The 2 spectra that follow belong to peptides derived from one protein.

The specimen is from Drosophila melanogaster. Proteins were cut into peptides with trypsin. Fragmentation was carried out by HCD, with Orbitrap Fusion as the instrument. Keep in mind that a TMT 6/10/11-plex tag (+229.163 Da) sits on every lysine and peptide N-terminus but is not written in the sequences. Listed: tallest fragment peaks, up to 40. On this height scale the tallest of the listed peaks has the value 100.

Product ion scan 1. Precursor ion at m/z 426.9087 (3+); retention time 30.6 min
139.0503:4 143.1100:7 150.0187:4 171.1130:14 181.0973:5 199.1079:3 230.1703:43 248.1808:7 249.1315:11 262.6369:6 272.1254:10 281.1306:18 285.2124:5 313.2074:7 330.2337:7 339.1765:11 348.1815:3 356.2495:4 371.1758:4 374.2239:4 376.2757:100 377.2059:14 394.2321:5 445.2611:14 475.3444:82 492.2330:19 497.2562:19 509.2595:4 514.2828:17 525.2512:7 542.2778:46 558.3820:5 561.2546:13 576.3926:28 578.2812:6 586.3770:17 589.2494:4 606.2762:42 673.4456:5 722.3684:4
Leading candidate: M[+15.9949]DNPTVK
ID confidence: confident
Interpreted peaks: 171.11 is int(PT-28), 181.10 is int(PT-18), 199.11 is int(PT), 230.17 is tag ion, 376.28 is y1, 377.21 is b1, 475.34 is y2, 492.23 is b2, 542.28 is b3-64, 558.38 is y3-18, 576.39 is y3, 578.28 is a3, 589.25 is b3-17, 606.28 is b3, 673.45 is y4

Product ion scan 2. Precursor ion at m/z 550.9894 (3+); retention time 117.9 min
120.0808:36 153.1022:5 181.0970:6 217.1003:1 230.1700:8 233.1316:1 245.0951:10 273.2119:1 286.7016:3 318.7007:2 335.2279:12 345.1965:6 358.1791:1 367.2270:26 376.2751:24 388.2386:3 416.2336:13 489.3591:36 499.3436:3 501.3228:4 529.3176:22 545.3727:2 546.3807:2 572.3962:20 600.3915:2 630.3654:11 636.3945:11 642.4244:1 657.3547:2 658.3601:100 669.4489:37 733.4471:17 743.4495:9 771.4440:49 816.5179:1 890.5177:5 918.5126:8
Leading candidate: DALELFPM[+15.9949]LK
ID confidence: confident
Interpreted peaks: 120.08 is imm F, 217.10 is int(PM[+15.9949]-28), 230.17 is tag ion, 245.10 is int(PM[+15.9949]), 286.70 is y3-64^2, 318.70 is y3^2, 335.23 is y4-64^2, 345.20 is b1, 358.18 is int(PM[+15.9949]L), 367.23 is y4^2, 376.28 is y1, 388.24 is a2, 416.23 is b2, 489.36 is y2, 501.32 is a3, 529.32 is b3, 572.40 is y3-64, 630.37 is a4, 636.39 is y3, 658.36 is b4, 669.45 is y4-64, 733.45 is y4, 743.45 is a5, 771.44 is b5, 816.52 is y5-64, 890.52 is a6, 918.51 is b6

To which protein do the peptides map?
Glycerol-3-phosphate dehydrogenase (Gpo1, Q7K569).

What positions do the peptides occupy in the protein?
DALELFPMLK (193-202), MDNPTVK (293-299).

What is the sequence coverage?
Residues covered: 17; residues in the protein: 724; coverage: 2%.